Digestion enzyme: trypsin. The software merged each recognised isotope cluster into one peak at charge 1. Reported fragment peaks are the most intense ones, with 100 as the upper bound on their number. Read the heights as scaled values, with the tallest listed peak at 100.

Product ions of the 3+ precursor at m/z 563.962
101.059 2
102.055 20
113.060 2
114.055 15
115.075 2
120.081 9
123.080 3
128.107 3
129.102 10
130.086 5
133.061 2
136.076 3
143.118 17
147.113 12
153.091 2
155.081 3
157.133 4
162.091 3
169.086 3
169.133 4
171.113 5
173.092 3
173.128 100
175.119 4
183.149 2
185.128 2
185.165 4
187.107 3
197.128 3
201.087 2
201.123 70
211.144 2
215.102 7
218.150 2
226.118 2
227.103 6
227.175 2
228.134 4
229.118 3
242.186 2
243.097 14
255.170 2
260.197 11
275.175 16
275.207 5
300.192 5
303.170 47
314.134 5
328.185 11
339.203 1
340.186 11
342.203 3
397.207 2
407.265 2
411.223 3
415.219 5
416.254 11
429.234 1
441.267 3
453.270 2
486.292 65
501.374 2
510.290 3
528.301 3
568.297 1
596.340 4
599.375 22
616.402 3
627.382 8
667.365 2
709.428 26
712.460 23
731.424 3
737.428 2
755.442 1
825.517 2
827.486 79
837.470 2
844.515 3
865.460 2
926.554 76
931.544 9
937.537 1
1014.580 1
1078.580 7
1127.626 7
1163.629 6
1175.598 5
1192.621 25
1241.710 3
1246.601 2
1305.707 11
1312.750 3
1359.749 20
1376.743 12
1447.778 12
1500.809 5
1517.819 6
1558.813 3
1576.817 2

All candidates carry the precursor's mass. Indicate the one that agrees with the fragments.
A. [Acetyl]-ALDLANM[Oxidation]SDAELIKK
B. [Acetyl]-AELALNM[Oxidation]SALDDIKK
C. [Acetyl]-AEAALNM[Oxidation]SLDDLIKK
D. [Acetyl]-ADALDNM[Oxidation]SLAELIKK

Answer: C

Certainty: 0.99
Assignments:
  147.113 y1
  275.207 y2
  501.374 y4
  616.402 y5
  731.424 y6
  844.515 y7
  931.544 y8
  1078.580 y9
  1192.621 y10
  1305.707 y11
  1376.743 y12
  1447.778 y13
  1576.817 y14
  114.055 b1
  243.097 b2
  314.134 b3
  129.102 y1-H2O
  130.086 y1-NH3
  599.375 y5-NH3
  300.192 y5-NH3 2+
  827.486 y7-NH3
  1014.580 y9-CH4SO
  1175.598 y10-NH3
  1241.710 y11-CH4SO
  1312.750 y12-CH4SO
  1558.813 y14-H2O
  215.102 a2
  342.203 internal DLI
  102.055 immonium E